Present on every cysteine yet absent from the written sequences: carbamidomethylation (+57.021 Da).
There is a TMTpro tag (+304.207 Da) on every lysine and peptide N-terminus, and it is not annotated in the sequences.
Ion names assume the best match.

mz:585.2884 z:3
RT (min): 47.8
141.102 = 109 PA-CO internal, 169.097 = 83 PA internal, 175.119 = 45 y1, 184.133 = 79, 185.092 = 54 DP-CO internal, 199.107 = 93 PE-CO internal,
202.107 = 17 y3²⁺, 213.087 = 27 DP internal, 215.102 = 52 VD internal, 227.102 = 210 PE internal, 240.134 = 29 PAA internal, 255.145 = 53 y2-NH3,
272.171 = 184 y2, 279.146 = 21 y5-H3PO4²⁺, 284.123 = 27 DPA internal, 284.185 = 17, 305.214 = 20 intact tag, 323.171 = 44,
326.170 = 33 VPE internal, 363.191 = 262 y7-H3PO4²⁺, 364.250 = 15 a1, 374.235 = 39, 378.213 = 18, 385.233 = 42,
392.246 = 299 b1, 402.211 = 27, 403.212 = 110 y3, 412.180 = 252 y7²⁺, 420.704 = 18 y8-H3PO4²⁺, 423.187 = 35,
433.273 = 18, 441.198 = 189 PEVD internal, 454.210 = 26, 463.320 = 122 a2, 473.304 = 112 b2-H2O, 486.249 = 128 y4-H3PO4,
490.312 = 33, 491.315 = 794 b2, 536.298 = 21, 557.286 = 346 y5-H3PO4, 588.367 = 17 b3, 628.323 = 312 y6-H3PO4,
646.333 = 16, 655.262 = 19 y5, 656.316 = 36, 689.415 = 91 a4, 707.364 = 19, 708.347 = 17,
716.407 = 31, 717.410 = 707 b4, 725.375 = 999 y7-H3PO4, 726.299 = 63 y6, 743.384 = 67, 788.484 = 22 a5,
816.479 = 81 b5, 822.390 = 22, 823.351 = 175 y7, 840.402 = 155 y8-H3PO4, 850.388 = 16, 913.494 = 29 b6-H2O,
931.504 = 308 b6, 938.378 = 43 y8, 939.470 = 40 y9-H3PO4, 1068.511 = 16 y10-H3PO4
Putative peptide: SVPEVDPAAT(ph)MPR (99%)
Molecular formula: C66[13C]7H122N17[15N]2O26PS
Explained intensity: 92%
Precursor neutral mass: 1752.843 Da

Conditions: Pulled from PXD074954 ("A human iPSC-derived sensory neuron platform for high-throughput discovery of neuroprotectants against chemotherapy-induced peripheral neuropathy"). Sample species: Homo sapiens. Conditions of this sample: run type: fraction series; extract: Fe-NTA phosphopeptide enrichment; fraction: 9. The sample was digested using trypsin. Setup: Orbitrap Ascend, HCD.